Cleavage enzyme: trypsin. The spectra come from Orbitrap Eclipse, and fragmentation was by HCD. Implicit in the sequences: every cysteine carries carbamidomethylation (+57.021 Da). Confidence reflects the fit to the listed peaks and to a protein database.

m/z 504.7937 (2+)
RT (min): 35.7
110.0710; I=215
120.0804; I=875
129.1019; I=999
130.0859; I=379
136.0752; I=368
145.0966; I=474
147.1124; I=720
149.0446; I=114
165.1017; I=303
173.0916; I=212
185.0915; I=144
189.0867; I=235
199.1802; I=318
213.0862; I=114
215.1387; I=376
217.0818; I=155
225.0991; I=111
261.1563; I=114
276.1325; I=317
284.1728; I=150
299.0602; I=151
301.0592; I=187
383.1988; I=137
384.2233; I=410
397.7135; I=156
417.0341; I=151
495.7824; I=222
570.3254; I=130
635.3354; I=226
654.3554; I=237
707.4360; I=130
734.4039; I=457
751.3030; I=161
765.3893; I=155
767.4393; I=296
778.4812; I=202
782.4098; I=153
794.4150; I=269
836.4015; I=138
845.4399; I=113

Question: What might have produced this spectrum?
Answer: ILQAALDHK, near certain

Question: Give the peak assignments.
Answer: 110.0710: immonium H, 129.1019: y1-H2O, 130.0859: y1-NH3, 147.1124: y1, 199.1802: a2, 284.1728: y2, 383.1988: y7-NH3++, 384.2233: internal-LQAA, 495.7824: precursor-H2O++, 654.3554: y6, 765.3893: y7-NH3, 782.4098: y7, 845.4399: b8-NH3

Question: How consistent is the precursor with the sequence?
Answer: The calculated m/z is 504.7955, so the error is -3.5 ppm.

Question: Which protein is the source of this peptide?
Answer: Methionine synthase (Mtr, G3HWD4), residues 803 to 811 (shared; other genes: 1).

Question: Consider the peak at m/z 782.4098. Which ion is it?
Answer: m/z 782.4098 is y7: the last 7 residues (QAALDHK), charge 1+.